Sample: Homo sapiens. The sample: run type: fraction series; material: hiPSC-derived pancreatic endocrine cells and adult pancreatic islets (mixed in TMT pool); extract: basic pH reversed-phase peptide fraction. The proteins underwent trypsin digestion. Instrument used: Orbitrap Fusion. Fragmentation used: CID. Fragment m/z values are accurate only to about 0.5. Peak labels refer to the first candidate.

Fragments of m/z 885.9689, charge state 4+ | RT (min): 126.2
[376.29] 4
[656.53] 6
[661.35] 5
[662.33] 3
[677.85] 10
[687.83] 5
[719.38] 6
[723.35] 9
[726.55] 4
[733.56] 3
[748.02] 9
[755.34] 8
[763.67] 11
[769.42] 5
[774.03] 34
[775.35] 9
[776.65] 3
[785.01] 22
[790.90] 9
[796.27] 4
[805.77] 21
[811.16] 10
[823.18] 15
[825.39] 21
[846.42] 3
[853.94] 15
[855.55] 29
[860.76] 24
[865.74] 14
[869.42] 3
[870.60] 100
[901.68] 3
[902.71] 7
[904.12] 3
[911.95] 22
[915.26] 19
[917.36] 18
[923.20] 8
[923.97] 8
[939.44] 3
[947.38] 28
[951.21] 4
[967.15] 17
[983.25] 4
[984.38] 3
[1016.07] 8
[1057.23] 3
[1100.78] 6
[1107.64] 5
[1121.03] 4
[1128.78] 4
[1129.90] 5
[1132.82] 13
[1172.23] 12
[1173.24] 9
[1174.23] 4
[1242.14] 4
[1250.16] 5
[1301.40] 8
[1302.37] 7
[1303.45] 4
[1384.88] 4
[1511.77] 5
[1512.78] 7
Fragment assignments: y1 +K[TMT6plex] at 376.29; y2 +K[TMT6plex] at 733.56; y8^2+ at 719.38; y10^2+ +TA at 805.77; y12^2+ +LV at 911.95; y13^2+ +A at 947.38; y14^2+ +H at 1016.07; b4 at 661.35; b10 at 1301.40; b12 +PL at 1511.77; b13^2+ +H at 825.39; b14^2+ +A at 860.76; b20^3+ or b5 at 774.03; b15^2+ or y21-H2O^3+ at 917.36; b4 isotope at 662.33; b10 isotope at 1302.37
Peptide: [TMT6plex]-DGQMLPGEDEPLHALVTANTM[Oxidation]ENVK[TMT6plex]K[TMT6plex]
Posterior probability: 0.99
Not ruled out: none found
Chemical formula: C144[13C]12H257N36[15N]3O49S2; Monoisotopic mass: 3539.8572 Da; Explained intensity: 32%; Backbone bonds with an ion: 9 of 25; Protein: Splicing factor 1 (SF1, Q15637); Neutral mass: 3539.846 Da; Stretches of unproven order: D1-M4, L5-E10, P11-L12, L15-V16, T17-A18, N19-V24